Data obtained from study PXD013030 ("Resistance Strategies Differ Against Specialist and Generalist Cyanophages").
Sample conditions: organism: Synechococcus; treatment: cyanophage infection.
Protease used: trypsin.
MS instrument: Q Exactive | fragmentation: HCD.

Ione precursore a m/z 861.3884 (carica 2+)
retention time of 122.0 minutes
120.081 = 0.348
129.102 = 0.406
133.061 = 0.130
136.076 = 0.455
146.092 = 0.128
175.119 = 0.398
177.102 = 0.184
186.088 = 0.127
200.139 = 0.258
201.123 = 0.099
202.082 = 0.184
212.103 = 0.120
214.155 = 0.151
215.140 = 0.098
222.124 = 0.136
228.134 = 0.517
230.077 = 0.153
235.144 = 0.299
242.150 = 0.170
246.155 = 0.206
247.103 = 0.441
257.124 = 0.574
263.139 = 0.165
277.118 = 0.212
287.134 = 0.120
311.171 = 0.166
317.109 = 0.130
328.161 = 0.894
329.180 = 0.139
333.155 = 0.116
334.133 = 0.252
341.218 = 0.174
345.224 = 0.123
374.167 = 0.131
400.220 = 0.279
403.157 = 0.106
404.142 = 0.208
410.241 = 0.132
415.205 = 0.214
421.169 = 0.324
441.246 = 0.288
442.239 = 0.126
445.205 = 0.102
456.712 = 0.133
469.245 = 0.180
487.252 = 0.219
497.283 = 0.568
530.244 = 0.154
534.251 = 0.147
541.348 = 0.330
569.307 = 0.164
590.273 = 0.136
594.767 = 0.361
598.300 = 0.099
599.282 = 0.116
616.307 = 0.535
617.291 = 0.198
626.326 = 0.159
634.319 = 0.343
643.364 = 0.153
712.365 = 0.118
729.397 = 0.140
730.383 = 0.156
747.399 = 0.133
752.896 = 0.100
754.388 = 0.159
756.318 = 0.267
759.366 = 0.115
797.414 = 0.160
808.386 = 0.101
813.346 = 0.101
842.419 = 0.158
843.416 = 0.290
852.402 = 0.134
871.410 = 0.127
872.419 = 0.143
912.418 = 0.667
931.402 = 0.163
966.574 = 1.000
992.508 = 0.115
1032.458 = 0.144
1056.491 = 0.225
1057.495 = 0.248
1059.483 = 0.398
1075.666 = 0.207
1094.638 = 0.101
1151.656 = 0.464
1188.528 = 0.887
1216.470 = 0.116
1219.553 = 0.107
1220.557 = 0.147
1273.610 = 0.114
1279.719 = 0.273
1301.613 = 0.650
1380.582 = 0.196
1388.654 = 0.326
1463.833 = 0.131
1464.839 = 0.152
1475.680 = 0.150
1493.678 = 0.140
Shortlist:
1. [Carbamidomethyl]-SNRPEDGVFEISSNN | 40%
2. none of these | 60%
Observed mass: 1720.762 Da
Ions assigned: 120.081 Imm-F, 133.061 y1, 230.077 y2-NH3, 247.103 y2, 317.109 y3-NH3, 334.133 y3, 403.157 y4-H2O, 404.142 y4-NH3, 415.205 b3, 421.169 y4, 456.712 b8²⁺, 530.244 b9²⁺, 534.251 y5, 594.767 b10²⁺, 756.318 b6, 813.346 b7, 912.418 b8, 1059.483 b9, 1188.528 b10, 1273.610 a11, 1301.613 b11, 1388.654 b12, 1475.680 b13